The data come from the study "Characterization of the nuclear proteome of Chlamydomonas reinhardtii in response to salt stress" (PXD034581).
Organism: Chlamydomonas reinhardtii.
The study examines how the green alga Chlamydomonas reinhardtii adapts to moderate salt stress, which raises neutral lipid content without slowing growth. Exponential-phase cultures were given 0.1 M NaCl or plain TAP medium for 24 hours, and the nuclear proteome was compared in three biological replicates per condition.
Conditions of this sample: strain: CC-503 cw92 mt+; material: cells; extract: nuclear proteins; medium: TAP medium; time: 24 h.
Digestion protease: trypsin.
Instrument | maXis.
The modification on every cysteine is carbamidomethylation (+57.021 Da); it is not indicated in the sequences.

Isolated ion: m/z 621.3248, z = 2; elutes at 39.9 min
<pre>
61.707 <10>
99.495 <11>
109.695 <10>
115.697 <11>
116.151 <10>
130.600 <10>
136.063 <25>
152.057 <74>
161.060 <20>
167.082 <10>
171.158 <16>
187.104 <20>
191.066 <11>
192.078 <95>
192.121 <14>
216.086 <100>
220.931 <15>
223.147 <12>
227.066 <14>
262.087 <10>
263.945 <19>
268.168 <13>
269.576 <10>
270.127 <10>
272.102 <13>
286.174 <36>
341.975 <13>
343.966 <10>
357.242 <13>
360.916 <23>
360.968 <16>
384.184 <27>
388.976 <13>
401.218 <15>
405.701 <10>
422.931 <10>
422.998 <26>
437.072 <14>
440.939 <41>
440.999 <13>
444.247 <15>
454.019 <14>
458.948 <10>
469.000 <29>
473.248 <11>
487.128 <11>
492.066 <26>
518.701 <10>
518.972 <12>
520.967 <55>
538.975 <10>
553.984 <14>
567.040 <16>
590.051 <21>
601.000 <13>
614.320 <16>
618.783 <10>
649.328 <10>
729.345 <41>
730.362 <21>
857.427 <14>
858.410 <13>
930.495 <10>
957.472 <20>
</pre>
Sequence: VSVVQDAAAPER (confidence 0.90)
Calculated monoisotopic mass: 1240.6412 Da
Matched intensity: 13%
Bonds covered: 5 of 11
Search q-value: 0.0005
From protein: Endonuclease/exonuclease/phosphatase domain-containing protein (CHLRE_07g330900v5, A0A2K3DJY3)
Species: Chlamydomonas reinhardtii
Residues whose order the peaks leave open: V1-S2, V4-Q5, P10-R12
Interpreted peaks: 401.218: y3; 614.320: y6; 729.345: y7; 187.104: b2; 286.174: b3; 384.184: y3-NH3; 268.168: b3-H2O